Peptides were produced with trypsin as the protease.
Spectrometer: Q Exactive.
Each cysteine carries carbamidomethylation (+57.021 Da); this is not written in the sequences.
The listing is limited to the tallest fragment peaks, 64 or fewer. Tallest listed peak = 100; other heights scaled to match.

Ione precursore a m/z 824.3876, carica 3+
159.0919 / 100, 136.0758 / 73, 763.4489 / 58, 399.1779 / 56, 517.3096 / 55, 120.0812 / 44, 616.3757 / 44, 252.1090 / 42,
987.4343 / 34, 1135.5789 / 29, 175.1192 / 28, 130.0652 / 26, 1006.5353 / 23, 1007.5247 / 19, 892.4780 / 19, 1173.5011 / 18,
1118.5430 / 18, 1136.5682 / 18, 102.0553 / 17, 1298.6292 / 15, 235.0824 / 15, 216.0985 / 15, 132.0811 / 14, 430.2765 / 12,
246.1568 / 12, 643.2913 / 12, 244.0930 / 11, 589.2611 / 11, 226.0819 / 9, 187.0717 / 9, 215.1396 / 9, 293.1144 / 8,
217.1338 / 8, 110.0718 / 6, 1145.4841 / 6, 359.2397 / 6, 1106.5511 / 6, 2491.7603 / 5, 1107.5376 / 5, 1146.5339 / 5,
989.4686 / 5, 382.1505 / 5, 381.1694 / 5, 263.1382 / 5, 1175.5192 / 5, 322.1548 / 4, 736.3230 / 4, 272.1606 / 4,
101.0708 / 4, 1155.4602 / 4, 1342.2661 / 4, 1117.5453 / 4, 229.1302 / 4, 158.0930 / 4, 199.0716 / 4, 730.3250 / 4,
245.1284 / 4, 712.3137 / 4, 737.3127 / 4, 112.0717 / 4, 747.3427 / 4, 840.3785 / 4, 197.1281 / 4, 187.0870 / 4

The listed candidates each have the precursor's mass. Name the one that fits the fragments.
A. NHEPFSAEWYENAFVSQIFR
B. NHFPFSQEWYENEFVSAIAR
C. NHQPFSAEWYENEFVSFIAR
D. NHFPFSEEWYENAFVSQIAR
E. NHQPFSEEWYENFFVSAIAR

B (NHFPFSQEWYENEFVSAIAR).

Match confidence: near certain
Interpreted peaks: {"159.0919": "immonium W", "136.0758": "immonium Y", "763.4489": "y7", "399.1779": "b3", "517.3096": "y5", "120.0812": "immonium F", "616.3757": "y6", "252.1090": "b2", "987.4343": "b8", "1135.5789": "y10", "175.1192": "y1", "1006.5353": "y9", "892.4780": "y8", "1173.5011": "b9", "1118.5430": "y10-NH3", "102.0553": "immonium E", "1298.6292": "y11", "235.0824": "b2-NH3", "216.0985": "internal SQ", "430.2765": "y4", "246.1568": "y2", "643.2913": "b5", "244.0930": "internal EN", "589.2611": "internal PFSQE", "226.0819": "internal EN-H2O", "293.1144": "internal YE", "217.1338": "internal FP-CO", "110.0718": "immonium H", "359.2397": "y3", "382.1505": "b3-NH3", "381.1694": "b3-H2O", "322.1548": "b5^2", "272.1606": "internal SAI", "101.0708": "immonium Q", "1117.5453": "y10-H2O", "229.1302": "y2-NH3", "158.0930": "y1-NH3", "730.3250": "b6", "245.1284": "internal FP", "712.3137": "b6-H2O", "840.3785": "b7-H2O"}